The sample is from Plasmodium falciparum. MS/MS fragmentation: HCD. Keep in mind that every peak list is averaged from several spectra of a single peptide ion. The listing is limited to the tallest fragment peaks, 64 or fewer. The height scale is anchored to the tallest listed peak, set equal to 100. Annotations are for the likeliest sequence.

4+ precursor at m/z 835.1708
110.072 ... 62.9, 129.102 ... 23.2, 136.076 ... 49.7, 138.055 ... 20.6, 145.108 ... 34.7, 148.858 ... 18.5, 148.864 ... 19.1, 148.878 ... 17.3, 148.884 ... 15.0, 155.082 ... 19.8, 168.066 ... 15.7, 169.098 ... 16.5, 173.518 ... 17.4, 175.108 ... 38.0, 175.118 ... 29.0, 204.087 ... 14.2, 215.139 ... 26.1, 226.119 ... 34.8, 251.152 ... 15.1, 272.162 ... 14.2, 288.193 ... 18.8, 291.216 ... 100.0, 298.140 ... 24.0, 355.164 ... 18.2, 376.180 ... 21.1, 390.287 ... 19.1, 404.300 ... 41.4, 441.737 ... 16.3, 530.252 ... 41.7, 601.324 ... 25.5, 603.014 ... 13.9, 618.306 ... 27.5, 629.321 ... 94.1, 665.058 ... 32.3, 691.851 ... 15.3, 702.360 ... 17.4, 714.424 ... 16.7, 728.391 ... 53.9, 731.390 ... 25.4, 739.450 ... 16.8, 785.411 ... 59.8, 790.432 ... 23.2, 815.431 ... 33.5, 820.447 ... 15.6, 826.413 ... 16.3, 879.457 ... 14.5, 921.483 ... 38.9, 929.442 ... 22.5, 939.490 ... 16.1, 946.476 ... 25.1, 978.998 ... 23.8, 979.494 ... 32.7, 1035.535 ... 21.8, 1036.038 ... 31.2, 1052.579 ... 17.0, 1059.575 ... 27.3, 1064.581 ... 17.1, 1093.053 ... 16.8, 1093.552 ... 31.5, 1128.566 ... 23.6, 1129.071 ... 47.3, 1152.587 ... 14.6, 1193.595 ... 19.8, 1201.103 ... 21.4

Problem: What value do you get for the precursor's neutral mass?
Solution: Neutral mass = 4 × (m/z − 1.00728) = 3336.654 Da.

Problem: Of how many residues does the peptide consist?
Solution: 28 amino acid residues.

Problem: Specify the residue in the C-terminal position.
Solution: The residue is lysine (K).

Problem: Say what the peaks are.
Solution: y1 = 291.216, y2 = 390.287, y5 = 739.450, y12++ = 790.432, y14++ = 921.483, y15++ = 978.998, y16++ = 1035.535, y17++ = 1093.053, y18++ = 1128.566, b2 = 376.180, b4 = 530.252, b5 = 629.321, b6 = 728.391, b7 = 785.411, a5 = 601.324, APG internal = 226.119, PAE internal = 298.140, GPAE internal = 355.164, whole tag = 145.108, y15++ 13C = 979.494, y16++ 13C = 1036.038, y17++ 13C = 1093.552, y18++ 13C = 1129.071

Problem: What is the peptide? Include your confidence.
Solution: (+144.10)-C(+57.02)APGVVGPAEADIDFDIIRNDNDTFTVK(+144.10)
Assignment confidence: 99%